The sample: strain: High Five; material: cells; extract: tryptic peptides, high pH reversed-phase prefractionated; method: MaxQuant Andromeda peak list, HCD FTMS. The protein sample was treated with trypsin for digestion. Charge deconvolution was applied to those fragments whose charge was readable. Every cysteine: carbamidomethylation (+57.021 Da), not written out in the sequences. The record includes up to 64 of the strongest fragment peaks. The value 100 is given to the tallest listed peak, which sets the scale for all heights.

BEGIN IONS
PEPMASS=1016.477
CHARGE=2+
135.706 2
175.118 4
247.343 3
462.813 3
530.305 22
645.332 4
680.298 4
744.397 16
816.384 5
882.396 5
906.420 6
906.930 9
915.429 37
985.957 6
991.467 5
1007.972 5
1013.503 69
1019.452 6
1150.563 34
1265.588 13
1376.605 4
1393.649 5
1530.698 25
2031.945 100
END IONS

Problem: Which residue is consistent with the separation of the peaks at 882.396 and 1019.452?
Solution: Gap 137.056: histidine (H), residue mass 137.059.

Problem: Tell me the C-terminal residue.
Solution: Arginine (R).

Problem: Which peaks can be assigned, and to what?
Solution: [(175.118, "y1"), (530.305, "y4"), (645.332, "y5"), (744.397, "y6"), (1013.503, "y9"), (1150.563, "y10"), (1265.588, "y11"), (1393.649, "y12"), (1530.698, "y13"), (816.384, "y14 2+"), (915.429, "y16 2+"), (882.396, "b8"), (1019.452, "b9"), (1376.605, "y12-NH3"), (906.420, "y16-H2O 2+"), (1007.972, "precursor-NH3 2+"), (2031.945, "precursor"), (680.298, "PTTHQD internal")]

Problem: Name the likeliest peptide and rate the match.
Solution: TTPTTHQDHPGDVDVQQR (confident)

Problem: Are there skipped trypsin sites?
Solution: Zero.

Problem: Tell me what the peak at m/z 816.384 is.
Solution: Peak at m/z 816.384, assigned y14 2+: the last 14 residues (THQDHPGDVDVQQR), charge 2+.